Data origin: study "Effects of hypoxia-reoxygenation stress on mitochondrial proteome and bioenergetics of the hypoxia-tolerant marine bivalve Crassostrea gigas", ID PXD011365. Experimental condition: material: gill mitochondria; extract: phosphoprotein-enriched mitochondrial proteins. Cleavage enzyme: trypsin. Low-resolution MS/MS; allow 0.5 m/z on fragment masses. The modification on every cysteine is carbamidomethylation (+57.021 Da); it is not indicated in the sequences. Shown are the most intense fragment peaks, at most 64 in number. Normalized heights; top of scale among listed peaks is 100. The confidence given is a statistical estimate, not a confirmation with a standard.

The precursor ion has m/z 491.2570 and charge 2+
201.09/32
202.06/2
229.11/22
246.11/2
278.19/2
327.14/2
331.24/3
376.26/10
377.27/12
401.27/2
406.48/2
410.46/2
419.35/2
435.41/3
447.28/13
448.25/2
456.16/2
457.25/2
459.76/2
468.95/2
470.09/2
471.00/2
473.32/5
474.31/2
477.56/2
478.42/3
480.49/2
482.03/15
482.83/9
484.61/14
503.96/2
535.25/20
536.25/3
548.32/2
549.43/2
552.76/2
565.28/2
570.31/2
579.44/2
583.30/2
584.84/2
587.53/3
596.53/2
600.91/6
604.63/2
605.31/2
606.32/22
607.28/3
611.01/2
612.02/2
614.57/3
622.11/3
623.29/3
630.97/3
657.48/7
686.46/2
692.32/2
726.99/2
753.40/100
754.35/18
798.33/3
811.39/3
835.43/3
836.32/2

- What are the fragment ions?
  a2 at 201.09 | b2 at 229.11 | b3 at 376.26 | y3 at 377.27 | b4 at 447.28 | b4 isotope at 448.25 | y4 at 478.42 | y5 at 535.25 | y5 isotope at 536.25 | b6 at 605.31 | y6 at 606.32 | y6 isotope at 607.28 | y7 at 753.40 | y7 isotope at 754.35 | b8 at 835.43 | b8 isotope at 836.32

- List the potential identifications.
  DIFAGTVMK, very high, 99%

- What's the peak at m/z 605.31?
  The peak at m/z 605.31 comes from b6, that is, the first 6 residues (DIFAGT), charge 1+.

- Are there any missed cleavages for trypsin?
  The peptide contains none.

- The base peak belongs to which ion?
  Ion: y7. m/z: 753.40. Corresponds to the last 7 residues (FAGTVMK), charge 1+.